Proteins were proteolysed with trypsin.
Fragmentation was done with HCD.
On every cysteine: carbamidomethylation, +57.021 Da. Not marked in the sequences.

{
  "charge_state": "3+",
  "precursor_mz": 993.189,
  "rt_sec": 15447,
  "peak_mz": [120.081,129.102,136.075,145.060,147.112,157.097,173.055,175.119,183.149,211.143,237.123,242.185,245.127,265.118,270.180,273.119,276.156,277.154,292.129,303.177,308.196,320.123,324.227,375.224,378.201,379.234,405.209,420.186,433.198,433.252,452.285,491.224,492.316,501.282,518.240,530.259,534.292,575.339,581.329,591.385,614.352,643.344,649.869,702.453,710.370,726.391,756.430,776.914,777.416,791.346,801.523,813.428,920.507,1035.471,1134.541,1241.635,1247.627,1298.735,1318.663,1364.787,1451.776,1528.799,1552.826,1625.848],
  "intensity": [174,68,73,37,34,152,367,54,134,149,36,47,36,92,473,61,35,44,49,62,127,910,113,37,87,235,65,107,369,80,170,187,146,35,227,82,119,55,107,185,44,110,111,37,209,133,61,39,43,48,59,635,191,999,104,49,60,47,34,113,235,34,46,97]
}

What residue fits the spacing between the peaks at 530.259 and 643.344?
The spacing of 113.085 matches leucine or isoleucine (L/I), whose residue mass is 113.084.

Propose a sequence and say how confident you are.
  (+43.01)-EFLPILQEEPLPPLALVPFTEEEQR [firm]

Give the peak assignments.
F immonium = 120.08, a1 = 145.06, b1 = 173.06, y1 = 175.12, int. LP-CO = 183.15, int. LP = 211.14, int. PF = 245.13, a2 = 292.13, y2 = 303.18, int. PLP = 308.20, b2 = 320.12, int. LPI = 324.23, int. PPLA = 379.23, a3 = 405.21, int. PILQ = 452.29, int. PPLAL = 492.32, y8²⁺ = 518.24, b4 = 530.26, int. PILQE = 581.33, int. PPLALV = 591.39, b5 = 643.34, int. PILQEE = 710.37, b6 = 756.43, y6 = 791.35, y14²⁺ = 813.43, y8 = 1035.47, y9 = 1134.54, y10 = 1247.63, y11 = 1318.66, y13 = 1528.80, y14 = 1625.85

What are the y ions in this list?
y1, y2, y6, y8, y9, y10, y11, y13 and y14.